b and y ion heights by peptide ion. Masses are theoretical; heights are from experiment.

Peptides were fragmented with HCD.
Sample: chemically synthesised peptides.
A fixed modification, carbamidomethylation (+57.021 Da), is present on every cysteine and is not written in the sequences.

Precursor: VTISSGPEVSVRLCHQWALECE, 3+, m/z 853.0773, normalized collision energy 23
148.060[36] = y1
201.123[502] = b2
308.091[213] = y2
314.207[29] = b3
401.239[79] = b4
437.134[47] = y3
488.271[11] = b5
545.293[13] = b6
550.218[40] = y4
621.255[39] = y5
800.872[11] = y12++
807.334[50] = y6
844.388[51] = y13++
870.457[8] = b9
875.949[13] = b16++
893.922[27] = y14++
935.393[29] = y7
968.989[78] = b17++
1004.507[43] = b18++
1006.969[258] = y16++
1035.480[407] = y17++
1061.049[32] = b19++
1072.452[19] = y8
1078.996[463] = y18++
1122.512[999] = y19++
1125.570[87] = b20++
1179.054[592] = y20++
1205.586[9] = b21++
1229.578[111] = y21++
1232.482[11] = y9
1501.667[16] = y11
1687.768[13] = y13
1936.970[8] = b17

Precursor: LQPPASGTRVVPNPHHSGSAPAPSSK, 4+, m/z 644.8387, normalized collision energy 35
147.113[221] = y1
234.145[212] = y2
242.150[61] = b2
321.177[43] = y3
339.203[100] = b3
401.209[43] = y9++
418.230[491] = y4
513.254[193] = y11++
586.320[190] = y6
630.310[156] = y13++
714.366[92] = y22+++
720.375[61] = b22+++
735.858[74] = y15++
746.717[999] = y23+++
785.392[60] = y16++
801.410[121] = y9
888.442[295] = y10
1025.501[232] = y11

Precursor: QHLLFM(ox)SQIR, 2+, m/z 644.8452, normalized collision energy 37
175.119[999] = y1
266.125[741] = b2
288.203[257] = y2
379.209[672] = b3
416.262[204] = y3
503.294[464] = y4
580.816[74] = y9++
650.329[272] = y5
797.397[556] = y6
910.482[877] = y7
1023.566[681] = y8

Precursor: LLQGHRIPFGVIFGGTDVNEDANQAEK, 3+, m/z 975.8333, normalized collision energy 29
147.113[60] = y1
227.175[45] = b2
276.155[45] = y2
347.193[78] = y3
355.234[28] = b3
409.753[47] = b7++
531.814[52] = b9++
560.325[327] = b10++
589.294[85] = y5
609.859[999] = b11++
660.331[154] = y6
666.401[531] = b12++
705.415[90] = b6
739.935[203] = b13++
768.446[107] = b14++
775.358[148] = y7
796.957[56] = b15++
797.853[77] = y15++
818.500[197] = b7
904.401[128] = y8
904.994[172] = b17++
954.528[93] = b18++
1018.444[272] = y9
1117.512[109] = y10
1218.711[184] = b11
1232.539[146] = y11
1331.795[142] = b12
1333.587[95] = y12
1390.608[141] = y13
1447.630[293] = y14
1478.863[49] = b13
1594.698[184] = y15

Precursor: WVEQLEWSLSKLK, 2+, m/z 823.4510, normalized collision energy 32
147.113[311] = y1
260.197[234] = y2
286.155[600] = b2
388.292[177] = y3
415.198[290] = b3
475.324[243] = y4
675.440[512] = y6
680.877[296] = y11++
861.519[470] = y7
990.562[668] = y8
1103.646[417] = y9
1231.704[326] = y10
1360.747[999] = y11
1459.816[148] = y12

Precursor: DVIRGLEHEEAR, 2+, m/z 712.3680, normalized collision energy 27
175.119[223] = y1
215.103[44] = b2
246.156[682] = y2
375.199[173] = y3
484.288[108] = b4
548.778[37] = y9++
589.794[90] = b10++
605.320[34] = y10++
625.312[88] = b11++
641.300[251] = y5
654.855[999] = y11++
783.436[185] = b7
883.427[20] = y7
920.495[48] = b8
940.448[161] = y8
1049.537[101] = b9
1178.580[307] = b10
1249.617[48] = b11

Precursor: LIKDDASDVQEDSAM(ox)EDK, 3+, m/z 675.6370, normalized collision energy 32
147.113[82] = y1
227.175[131] = b2
262.140[228] = y2
305.131[11] = y5++
328.684[11] = b6++
348.647[22] = y6++
355.270[12] = b3
391.182[133] = y3
429.714[272] = b8++
470.297[53] = b4
479.248[36] = b9++
534.711[22] = y9++
538.218[205] = y4
543.277[39] = b10++
584.245[22] = y10++
585.324[66] = b5
607.799[32] = b11++
609.255[170] = y5
656.361[93] = b6
696.287[355] = y6
708.828[12] = b13++
743.393[72] = b7
811.314[466] = y7
858.420[999] = b8
899.868[30] = y16++
940.356[556] = y8
957.489[214] = b9
1068.415[191] = y9
1085.547[43] = b10
1167.483[15] = y10

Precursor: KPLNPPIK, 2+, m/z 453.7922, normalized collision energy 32
147.113[451] = y1
226.155[114] = b2
357.250[65] = y3
389.745[243] = y7++
453.282[73] = b4
454.302[835] = y4
550.335[125] = b5
568.345[172] = y5
681.429[119] = y6
760.472[128] = b7
778.482[999] = y7

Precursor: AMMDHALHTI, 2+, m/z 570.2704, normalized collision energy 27
132.102[999] = y1
203.085[439] = b2
233.150[501] = y2
370.208[306] = y3
454.199[593] = b8++
469.232[433] = y8++
504.723[759] = b9++
806.416[566] = y7
907.391[410] = b8
937.456[369] = y8
1008.439[420] = b9

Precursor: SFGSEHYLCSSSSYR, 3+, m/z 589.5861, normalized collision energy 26
175.119[14] = y1
235.108[146] = b2
292.129[23] = b3
300.143[5] = y5++
338.182[10] = y2
343.659[5] = y6++
404.667[7] = b7++
423.674[23] = y7++
425.214[30] = y3
461.209[9] = b8++
512.246[76] = y4
541.224[12] = b9++
561.748[9] = y9++
599.278[82] = y5
630.277[74] = y10++
645.263[12] = b6
686.310[144] = y6
694.799[19] = y11++
738.315[48] = y12++
766.825[999] = y13++
808.326[16] = b7
840.360[45] = y14++
846.341[104] = y7
921.410[37] = b8
959.425[69] = y8
1081.441[11] = b9
1122.488[49] = y9
1259.547[7] = y10

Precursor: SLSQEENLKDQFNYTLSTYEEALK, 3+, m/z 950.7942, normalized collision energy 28
147.113[115] = y1
201.123[403] = b2
260.197[75] = y2
288.155[81] = b3
331.234[89] = y3
416.214[47] = b4
460.277[115] = y4
527.277[37] = y9++
545.257[42] = b5
589.319[119] = y5
710.341[56] = b12++
752.383[215] = y6
767.363[54] = b13++
848.894[67] = b14++
853.430[289] = y7
901.426[115] = b8
940.462[999] = y8
975.478[134] = y16++
1053.546[614] = y9
1089.042[41] = y18++
1144.548[97] = b10
1153.563[62] = y19++
1154.594[675] = y10
1218.084[105] = y20++
1272.607[90] = b11
1317.657[285] = y11
1325.630[116] = y22++
1431.700[117] = y12
1533.718[44] = b13
1578.769[66] = y13

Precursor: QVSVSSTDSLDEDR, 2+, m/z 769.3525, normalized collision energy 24
175.119[43] = y1
228.134[387] = b2
290.146[58] = y2
315.166[136] = b3
414.235[72] = b4
419.188[86] = y3
475.707[9] = y8++
501.267[36] = b5
534.215[133] = y4
562.739[36] = y10++
588.299[10] = b6
612.273[42] = y11++
647.299[63] = y5
655.789[91] = y12++
705.323[16] = y13++
734.332[193] = y6
804.373[15] = b8
849.358[202] = y7
950.406[269] = y8
1037.438[446] = y9
1124.470[999] = y10
1223.539[166] = y11
1310.571[685] = y12
1409.639[9] = y13

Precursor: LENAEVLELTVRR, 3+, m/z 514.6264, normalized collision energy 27
175.119[34] = y1
243.134[183] = b2
322.714[9] = y5++
357.177[22] = b3
387.235[6] = y6++
428.214[5] = b4
443.777[30] = y7++
493.311[67] = y8++
557.833[122] = y9++
593.351[176] = y10++
650.373[999] = y11++
714.894[363] = y12++